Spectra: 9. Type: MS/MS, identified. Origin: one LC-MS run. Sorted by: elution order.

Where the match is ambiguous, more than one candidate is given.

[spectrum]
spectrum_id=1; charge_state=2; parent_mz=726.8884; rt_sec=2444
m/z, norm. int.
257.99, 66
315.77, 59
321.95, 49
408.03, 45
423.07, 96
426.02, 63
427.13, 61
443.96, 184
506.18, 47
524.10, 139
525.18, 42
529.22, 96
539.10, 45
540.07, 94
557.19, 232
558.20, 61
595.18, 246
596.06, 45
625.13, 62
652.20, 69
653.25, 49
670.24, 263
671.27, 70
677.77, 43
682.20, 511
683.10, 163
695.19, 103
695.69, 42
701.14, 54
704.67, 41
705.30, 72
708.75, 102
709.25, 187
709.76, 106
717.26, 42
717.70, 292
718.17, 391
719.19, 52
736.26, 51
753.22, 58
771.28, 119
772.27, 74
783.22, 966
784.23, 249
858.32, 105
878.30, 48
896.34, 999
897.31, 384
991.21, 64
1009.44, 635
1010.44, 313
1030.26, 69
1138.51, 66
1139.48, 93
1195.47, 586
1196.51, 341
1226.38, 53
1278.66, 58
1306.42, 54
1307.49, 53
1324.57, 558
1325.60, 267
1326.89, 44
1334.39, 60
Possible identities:
#1 KEGEILTSATTFR - 0.99
Peaks accounted for: 257.99 b2, 321.95 y2, 423.07 y3, 426.02 b4-H2O, 443.96 b4, 506.18 y4-H2O, 524.10 y4, 525.18 y4 isotope, 529.22 a5, 539.10 b5-H2O, 540.07 b5-NH3, 557.19 b5, 558.20 b5 isotope, 595.18 y5, 596.06 y5 isotope, 652.20 b6-H2O, 670.24 b6, 671.27 b6 isotope, 682.20 y6, 683.10 y6 isotope, 718.17 prec-H2O++, 753.22 b7-H2O, 771.28 b7, 772.27 b7 isotope, 783.22 y7, 784.23 y7 isotope, 858.32 b8, 878.30 y8-H2O, 896.34 y8, 897.31 y8 isotope, 1009.44 y9, 1010.44 y9 isotope, 1030.26 b10, 1138.51 y10, 1195.47 y11, 1196.51 y11 isotope, 1278.66 b12, 1324.57 y12, 1325.60 y12 isotope

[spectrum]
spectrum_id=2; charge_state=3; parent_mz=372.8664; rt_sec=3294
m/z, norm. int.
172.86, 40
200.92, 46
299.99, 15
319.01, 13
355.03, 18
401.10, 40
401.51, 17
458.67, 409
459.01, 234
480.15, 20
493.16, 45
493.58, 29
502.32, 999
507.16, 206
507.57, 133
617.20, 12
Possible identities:
#1 LSDALHFWK - 0.99
Peaks accounted for: 172.86 a2, 200.92 b2, 401.10 y6++, 458.67 y7++, 493.16 y8-H2O++, 502.32 y8++, 617.20 y4

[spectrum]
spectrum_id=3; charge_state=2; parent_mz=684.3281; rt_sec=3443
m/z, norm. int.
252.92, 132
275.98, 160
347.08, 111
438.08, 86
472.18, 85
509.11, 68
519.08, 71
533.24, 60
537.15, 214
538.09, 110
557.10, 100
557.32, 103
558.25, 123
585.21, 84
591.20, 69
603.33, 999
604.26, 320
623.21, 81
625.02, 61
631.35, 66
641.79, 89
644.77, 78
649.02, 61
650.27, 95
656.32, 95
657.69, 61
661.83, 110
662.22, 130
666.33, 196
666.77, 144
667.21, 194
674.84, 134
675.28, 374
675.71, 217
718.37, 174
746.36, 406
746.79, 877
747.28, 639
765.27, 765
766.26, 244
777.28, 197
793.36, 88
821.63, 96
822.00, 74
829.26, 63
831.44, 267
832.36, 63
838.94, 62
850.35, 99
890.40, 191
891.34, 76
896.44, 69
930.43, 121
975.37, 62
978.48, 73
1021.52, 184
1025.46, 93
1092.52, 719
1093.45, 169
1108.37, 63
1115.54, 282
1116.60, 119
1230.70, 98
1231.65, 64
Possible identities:
#1 FQAMLDESADLK - 0.99
Peaks accounted for: 275.98 b2, 347.08 b3, 533.24 y5, 591.20 b5, 662.22 y6, 675.28 prec-H2O++, 777.28 y7, 890.40 y8, 891.34 y8 isotope, 975.37 b9-H2O, 1021.52 y9, 1092.52 y10, 1093.45 y10 isotope, 1108.37 b10

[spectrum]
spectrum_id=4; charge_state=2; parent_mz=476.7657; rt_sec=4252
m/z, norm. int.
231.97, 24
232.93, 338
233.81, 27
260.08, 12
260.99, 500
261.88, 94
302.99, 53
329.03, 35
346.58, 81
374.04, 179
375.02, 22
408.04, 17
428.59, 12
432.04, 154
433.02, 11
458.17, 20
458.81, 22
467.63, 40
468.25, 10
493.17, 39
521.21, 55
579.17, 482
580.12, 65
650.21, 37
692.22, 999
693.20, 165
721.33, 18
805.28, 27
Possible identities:
#1 FLLFEAGR - 0.99
Peaks accounted for: 231.97 y2, 232.93 a2, 260.99 b2, 302.99 y3, 346.58 y6++, 374.04 b3, 375.02 b3 isotope, 432.04 y4, 433.02 y4 isotope, 467.63 prec-H2O++, 493.17 a4, 521.21 b4, 579.17 y5, 580.12 y5 isotope, 650.21 b5, 692.22 y6, 693.20 y6 isotope, 721.33 b6, 805.28 y7

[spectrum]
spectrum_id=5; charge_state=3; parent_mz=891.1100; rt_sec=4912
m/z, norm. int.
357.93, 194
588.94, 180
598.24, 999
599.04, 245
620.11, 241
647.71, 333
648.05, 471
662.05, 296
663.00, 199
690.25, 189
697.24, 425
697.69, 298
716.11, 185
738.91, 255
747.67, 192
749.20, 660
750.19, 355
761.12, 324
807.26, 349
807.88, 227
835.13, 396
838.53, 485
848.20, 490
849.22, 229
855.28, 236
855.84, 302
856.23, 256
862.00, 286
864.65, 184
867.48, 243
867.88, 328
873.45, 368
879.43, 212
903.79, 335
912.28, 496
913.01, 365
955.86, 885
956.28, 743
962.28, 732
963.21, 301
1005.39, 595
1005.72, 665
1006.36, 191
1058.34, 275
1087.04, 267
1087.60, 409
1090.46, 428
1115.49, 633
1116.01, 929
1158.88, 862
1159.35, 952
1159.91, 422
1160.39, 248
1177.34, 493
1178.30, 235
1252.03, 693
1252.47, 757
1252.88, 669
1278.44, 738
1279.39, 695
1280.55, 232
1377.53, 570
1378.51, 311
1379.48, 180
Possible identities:
#1 APWSGYVSPLHVVTSQNVEFDGGPK - 0.99
Peaks accounted for: 357.93 y4, 598.24 b11++, 620.11 y6, 648.05 b12++, 662.05 b6, 697.24 b13++, 738.91 y14++ or b14-H2O++, 747.67 b14++, 749.20 y7, 750.19 y7 isotope, 761.12 b7, 807.26 y15++, 835.13 y23+++, 848.20 b8 or y8, 855.84 b16++, 867.48 y24+++, 912.28 y17++ or b17++, 955.86 y18++, 962.28 y9, 963.21 y9 isotope, 1005.72 y19++, 1058.34 b10, 1087.04 y20++, 1090.46 y10, 1116.01 y21++, 1158.88 y22++, 1177.34 y11, 1178.30 y11 isotope, 1252.47 y23++, 1278.44 y12, 1279.39 y12 isotope, 1377.53 y13, 1378.51 y13 isotope

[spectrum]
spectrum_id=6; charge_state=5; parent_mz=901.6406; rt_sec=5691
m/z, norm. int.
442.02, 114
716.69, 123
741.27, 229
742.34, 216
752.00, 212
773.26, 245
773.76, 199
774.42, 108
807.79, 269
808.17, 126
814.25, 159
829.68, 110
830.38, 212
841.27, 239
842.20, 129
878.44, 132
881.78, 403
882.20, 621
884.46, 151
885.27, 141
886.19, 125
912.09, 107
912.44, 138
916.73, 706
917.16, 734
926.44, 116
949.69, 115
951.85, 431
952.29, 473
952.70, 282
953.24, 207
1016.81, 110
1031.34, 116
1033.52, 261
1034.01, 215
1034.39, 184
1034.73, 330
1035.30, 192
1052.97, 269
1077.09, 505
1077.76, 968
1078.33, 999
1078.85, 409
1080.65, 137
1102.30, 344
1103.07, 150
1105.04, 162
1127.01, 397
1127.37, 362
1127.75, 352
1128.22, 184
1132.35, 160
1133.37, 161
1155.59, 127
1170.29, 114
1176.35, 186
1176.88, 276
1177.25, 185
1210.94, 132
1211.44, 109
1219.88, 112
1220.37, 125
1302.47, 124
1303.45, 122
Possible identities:
#1 VPTADLEDQRPLRPDEEAYGVSYDEIDDFLEGKPVGEIAR - 0.90
Peaks accounted for: 741.27 y7, 841.27 b8, 842.20 b8 isotope, 917.16 b16++, 926.44 y9, 949.69 b25+++, 952.29 y17++ or b9-NH3, 1033.52 y18++, 1077.09 y19++, 1127.01 b20++ or y20++, 1176.88 b21++, 1220.37 b22++

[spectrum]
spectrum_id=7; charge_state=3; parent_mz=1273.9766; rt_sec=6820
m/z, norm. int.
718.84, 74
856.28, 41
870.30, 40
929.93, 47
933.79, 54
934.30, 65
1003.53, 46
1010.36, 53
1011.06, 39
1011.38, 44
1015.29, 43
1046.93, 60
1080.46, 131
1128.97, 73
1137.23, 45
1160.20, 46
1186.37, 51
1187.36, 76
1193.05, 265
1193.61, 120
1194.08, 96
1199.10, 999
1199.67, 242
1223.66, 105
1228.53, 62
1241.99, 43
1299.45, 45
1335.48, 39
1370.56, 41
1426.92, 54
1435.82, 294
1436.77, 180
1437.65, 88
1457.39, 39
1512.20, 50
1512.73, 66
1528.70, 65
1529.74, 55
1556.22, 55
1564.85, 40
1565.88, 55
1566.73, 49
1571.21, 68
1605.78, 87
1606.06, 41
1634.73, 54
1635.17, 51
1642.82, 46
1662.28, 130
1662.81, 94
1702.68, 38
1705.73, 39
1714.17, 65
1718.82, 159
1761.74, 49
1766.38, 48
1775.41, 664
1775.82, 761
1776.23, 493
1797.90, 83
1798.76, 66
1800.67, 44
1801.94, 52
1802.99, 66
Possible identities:
#1 LIPASAGAVQAEDAAHAGAVYEYEPDPASILEDLIPR - 0.90
Peaks accounted for: 1193.05 b24++, 1223.66 y11 or b13, 1426.92 b29++, 1435.82 y13, 1436.77 y13 isotope, 1564.85 y14, 1605.78 y30++, 1662.28 b33++, 1718.82 b34++

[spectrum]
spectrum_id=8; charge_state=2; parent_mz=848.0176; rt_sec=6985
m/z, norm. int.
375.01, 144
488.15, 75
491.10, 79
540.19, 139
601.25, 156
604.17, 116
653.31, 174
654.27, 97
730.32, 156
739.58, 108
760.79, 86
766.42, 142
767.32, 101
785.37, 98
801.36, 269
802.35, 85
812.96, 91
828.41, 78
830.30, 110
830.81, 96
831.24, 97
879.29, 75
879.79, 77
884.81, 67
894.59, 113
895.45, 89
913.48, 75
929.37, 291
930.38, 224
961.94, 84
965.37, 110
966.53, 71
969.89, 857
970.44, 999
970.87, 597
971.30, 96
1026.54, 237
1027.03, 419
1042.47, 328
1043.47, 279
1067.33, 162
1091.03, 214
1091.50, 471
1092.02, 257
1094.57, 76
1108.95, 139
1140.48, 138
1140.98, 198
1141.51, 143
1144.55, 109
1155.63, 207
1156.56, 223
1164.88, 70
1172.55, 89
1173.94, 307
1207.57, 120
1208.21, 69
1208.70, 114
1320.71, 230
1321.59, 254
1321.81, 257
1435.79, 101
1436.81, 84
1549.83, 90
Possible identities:
#1 LLEAILLQAEILDLK - 0.99
Peaks accounted for: 375.01 y3, 488.15 y4, 540.19 b5, 601.25 y5, 653.31 b6, 654.27 b6 isotope, 730.32 y6, 766.42 b7, 801.36 y7, 802.35 y7 isotope, 894.59 b8, 929.37 y8, 965.37 b9, 966.53 b9 isotope, 1042.47 y9, 1094.57 b10, 1155.63 y10, 1207.57 b11, 1320.71 b12, 1435.79 b13, 1436.81 b13 isotope

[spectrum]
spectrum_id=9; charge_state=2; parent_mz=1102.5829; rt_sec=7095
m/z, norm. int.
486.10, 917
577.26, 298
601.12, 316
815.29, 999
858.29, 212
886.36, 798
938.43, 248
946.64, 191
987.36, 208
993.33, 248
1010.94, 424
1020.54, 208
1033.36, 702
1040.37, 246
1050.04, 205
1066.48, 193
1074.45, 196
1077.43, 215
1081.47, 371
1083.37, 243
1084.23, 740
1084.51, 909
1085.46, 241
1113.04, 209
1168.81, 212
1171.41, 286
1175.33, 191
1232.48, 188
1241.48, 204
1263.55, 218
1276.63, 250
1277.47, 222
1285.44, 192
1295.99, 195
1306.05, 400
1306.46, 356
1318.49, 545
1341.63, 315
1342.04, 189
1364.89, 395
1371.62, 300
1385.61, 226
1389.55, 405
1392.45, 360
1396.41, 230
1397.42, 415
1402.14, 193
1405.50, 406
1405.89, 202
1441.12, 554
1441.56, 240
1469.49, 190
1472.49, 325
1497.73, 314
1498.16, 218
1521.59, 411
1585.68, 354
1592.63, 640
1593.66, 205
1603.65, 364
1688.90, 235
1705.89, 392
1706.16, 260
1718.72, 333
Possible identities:
#1 ITGAGVLAEDMLFATLDPTLR - 0.99
Peaks accounted for: 486.10 y4, 601.12 y5, 815.29 y7, 886.36 y8, 1033.36 y9, 1040.37 b11-H2O, 1171.41 b12, 1318.49 b13, 1389.55 b14, 1392.45 y12, 1521.59 y13, 1585.68 b16-H2O, 1592.63 y14, 1593.66 y14 isotope, 1603.65 b16, 1705.89 y15, 1718.72 b17

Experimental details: In terms of species, the sample is from Rhizobium cf. leguminosarum. Sample conditions: material: whole cell lysate; treatment: sulfoquinovose. The digestion used trypsin. Run on LTQ Orbitrap Elite, fragmented with CID. Fragment tolerance: 0.5 m/z.